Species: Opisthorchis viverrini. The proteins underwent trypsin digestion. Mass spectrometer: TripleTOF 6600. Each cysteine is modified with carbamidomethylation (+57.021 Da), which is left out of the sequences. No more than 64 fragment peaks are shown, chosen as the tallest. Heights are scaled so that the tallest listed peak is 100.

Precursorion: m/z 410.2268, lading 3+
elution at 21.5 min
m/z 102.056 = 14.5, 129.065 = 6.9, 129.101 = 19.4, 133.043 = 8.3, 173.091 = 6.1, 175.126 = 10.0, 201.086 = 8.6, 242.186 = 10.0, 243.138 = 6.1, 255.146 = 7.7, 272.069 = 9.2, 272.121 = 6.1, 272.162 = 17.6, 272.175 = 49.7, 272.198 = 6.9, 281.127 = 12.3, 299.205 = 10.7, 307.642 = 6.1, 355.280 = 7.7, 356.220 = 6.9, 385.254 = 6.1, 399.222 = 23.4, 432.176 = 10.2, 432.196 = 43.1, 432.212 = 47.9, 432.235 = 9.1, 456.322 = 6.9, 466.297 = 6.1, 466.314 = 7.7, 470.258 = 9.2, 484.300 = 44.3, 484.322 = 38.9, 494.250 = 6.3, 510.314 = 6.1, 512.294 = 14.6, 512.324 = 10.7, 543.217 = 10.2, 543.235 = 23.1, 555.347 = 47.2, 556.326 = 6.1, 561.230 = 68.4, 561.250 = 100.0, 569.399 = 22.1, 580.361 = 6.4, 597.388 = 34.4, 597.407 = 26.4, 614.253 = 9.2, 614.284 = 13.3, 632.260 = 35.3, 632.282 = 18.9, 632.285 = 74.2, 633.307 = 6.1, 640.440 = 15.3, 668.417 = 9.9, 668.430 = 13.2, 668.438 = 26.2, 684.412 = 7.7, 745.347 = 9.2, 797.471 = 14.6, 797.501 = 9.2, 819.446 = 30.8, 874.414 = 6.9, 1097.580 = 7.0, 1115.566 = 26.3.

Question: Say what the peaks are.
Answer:
| m/z | ion |
|---|---|
| 272.175 | y2 |
| 432.196 | y3 |
| 561.250 | y4 |
| 281.127 | y4^2 |
| 632.282 | y5 |
| 874.414 | y7 |
| 494.250 | y8^2 |
| 1115.566 | y9 |
| 242.186 | b2 |
| 484.322 | b4 |
| 597.388 | b5 |
| 299.205 | b5^2 |
| 668.438 | b6 |
| 797.471 | b7 |
| 255.146 | y2-NH3 |
| 543.235 | y4-H2O |
| 272.121 | y4-H2O^2 |
| 307.642 | y5-H2O^2 |
| 1097.580 | y9-H2O |
| 466.297 | b4-H2O |
| 580.361 | b5-NH3 |
| 470.258 | b8-H2O^2 |
| 456.322 | a4 |
| 569.399 | a5 |
| 640.440 | a6 |
| 356.220 | int LEI |
| 102.056 | imm(E) |
| 133.043 | imm(C(cam)) |

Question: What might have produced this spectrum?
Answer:
1. LKLEIAECPR (0.99)